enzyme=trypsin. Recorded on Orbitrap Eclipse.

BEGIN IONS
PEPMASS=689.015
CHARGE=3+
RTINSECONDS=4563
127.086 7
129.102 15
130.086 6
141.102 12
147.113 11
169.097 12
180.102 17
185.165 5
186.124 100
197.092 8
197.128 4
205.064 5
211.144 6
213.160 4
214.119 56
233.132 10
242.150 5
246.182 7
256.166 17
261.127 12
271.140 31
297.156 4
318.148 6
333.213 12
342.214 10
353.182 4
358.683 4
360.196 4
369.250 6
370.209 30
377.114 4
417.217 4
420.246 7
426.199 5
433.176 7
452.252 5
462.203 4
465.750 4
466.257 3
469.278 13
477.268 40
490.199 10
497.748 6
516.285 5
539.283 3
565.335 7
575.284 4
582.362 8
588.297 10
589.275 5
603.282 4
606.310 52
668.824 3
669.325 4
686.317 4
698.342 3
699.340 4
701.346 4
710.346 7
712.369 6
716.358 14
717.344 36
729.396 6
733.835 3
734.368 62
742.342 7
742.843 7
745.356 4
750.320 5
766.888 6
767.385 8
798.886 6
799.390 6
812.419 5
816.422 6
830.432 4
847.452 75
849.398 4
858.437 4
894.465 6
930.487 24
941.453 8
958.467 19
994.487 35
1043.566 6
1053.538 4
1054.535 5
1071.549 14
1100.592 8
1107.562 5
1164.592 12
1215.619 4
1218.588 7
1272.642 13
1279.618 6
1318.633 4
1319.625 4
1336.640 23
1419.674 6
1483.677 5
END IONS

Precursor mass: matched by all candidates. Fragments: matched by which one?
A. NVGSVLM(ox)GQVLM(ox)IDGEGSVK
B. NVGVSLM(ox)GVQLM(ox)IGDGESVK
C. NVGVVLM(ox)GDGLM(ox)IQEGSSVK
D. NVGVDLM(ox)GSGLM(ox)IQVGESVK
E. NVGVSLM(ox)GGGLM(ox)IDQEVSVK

C = NVGVVLM(ox)GDGLM(ox)IQEGSSVK. The b and y ions that match come to 5 for A, 6 for B, 27 for C, 9 for D and 6 for E.

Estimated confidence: 99%
Assignments: 129.102 (y1-H2O); 130.086 (y1-NH3); 147.113 (y1); 185.165 (int. VL-CO); 186.124 (a2); 197.092 (b2-NH3); 205.064 (int. M(ox)G); 213.160 (int. VL); 214.119 (b2); 233.132 (int. LM(ox)-CO); 242.150 (int. IQ); 246.182 (y2); 256.166 (int. VGV); 261.127 (int. LM(ox)); 271.140 (b3); 318.148 (int. LM(ox)G); 333.213 (y3); 342.214 (a4); 353.182 (b4-NH3); 358.683 (y7-H2O^2+); 360.196 (int. VLM(ox)); 369.250 (int. GVVL); 370.209 (b4); 377.114 (int. M(ox)GDG); 417.217 (int. VLM(ox)G); 420.246 (y4); 433.176 (int. LM(ox)GD); 452.252 (b5-NH3); 465.750 (y9-CH4SO^2+); 469.278 (b5); 477.268 (y5); 497.748 (y9^2+); 565.335 (b6-NH3); 582.362 (b6); 588.297 (y6-H2O); 606.310 (y6); 668.824 (y13^2+); 669.325 (y13^2+ 13C); 710.346 (y14-CH4SO^2+); 712.369 (b7-NH3); 716.358 (y7-H2O); 717.344 (y7-NH3); 729.396 (b7); 733.835 (y14-NH3^2+); 734.368 (y7); 742.342 (y14^2+); 742.843 (y14^2+ 13C); 766.888 (y15-CH4SO^2+); 767.385 (y15-CH4SO^2+ 13C); 798.886 (y15^2+); 799.390 (y15^2+ 13C); 830.432 (y8-NH3); 847.452 (y8); 894.465 (b10-CH4SO); 930.487 (y9-CH4SO); 958.467 (b10); 994.487 (y9); 1053.538 (b11-H2O); 1054.535 (b11-H2O 13C); 1071.549 (b11); 1100.592 (y11-CH4SO); 1107.562 (y10); 1164.592 (y11); 1215.619 (y12-CH4SO); 1218.588 (b12); 1272.642 (y13-CH4SO); 1279.618 (y12); 1318.633 (y13-H2O); 1319.625 (y13-NH3); 1336.640 (y13); 1419.674 (y14-CH4SO); 1483.677 (y14)